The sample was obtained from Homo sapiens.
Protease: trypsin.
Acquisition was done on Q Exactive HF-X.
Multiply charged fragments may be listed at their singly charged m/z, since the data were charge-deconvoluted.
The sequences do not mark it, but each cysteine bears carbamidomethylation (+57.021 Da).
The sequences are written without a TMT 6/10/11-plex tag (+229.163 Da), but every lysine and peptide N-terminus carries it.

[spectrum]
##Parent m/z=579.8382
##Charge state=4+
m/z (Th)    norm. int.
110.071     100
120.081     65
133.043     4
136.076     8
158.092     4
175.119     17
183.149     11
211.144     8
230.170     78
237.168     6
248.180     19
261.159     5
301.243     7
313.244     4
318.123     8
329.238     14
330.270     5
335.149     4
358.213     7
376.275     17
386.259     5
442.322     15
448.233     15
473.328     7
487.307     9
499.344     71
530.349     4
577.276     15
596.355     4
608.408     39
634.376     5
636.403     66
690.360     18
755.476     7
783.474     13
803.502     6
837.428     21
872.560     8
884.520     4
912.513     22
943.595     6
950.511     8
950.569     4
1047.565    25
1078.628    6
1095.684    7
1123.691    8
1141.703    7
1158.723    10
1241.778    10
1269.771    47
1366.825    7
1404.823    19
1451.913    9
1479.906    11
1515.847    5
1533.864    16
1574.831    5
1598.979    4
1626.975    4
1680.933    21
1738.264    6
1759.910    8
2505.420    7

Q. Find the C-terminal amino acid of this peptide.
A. Arginine (R).

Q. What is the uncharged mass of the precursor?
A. It is 2315.324 Da, since (m/z − 1.00728) × 4 gives that value.

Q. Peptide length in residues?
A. 15 residues in total.

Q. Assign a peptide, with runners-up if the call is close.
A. VLGHFEKPLFLELCR
Match confidence: secure, 99%

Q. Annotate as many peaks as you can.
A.
* 110.071 = H immonium
* 230.170 = tag ion
* 499.344 = b3+
* 636.403 = b4+
* 120.081 = F immonium
* 1269.771 = b7+
* 608.408 = a4+
* 1047.565 = y8+
* 912.513 = b6+
* 837.428 = y6+
* 1680.933 = y11+
* 1404.823 = y9+
* 690.360 = y5+
* 175.119 = y1+
* 1533.864 = y10+
* 577.276 = y4+
* 442.322 = b2+
* 448.233 = y3+
* 329.238 = b1+
* 783.474 = b5+
* 183.149 = int PL-CO
* 1479.906 = b9+
* 1241.778 = a7+
* 487.307 = int EK
* 1451.913 = a9+
* 318.123 = y2-NH3+
* 211.144 = int PL
* 950.511 = y7+
* 301.243 = a1+
* 755.476 = a5+
* 1366.825 = b8+
* 358.213 = int PLF
* 634.376 = int FEK
* 261.159 = int LF
* 1515.847 = y10-H2O+
* 335.149 = y2+
* 133.043 = C(cam) immonium
* 884.520 = a6+
* 1626.975 = b10+
* 1598.979 = a10+
* 158.092 = y1-NH3+

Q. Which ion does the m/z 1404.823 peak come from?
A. The peak at m/z 1404.823 comes from y9+, that is, the last 9 residues (KPLFLELCR), charge 1+.

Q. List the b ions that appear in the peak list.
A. b1, b2, b3, b4, b5, b6, b7, b8, b9 and b10.

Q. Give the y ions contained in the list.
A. y1, y2, y3, y4, y5, y6, y7, y8, y9, y10 and y11.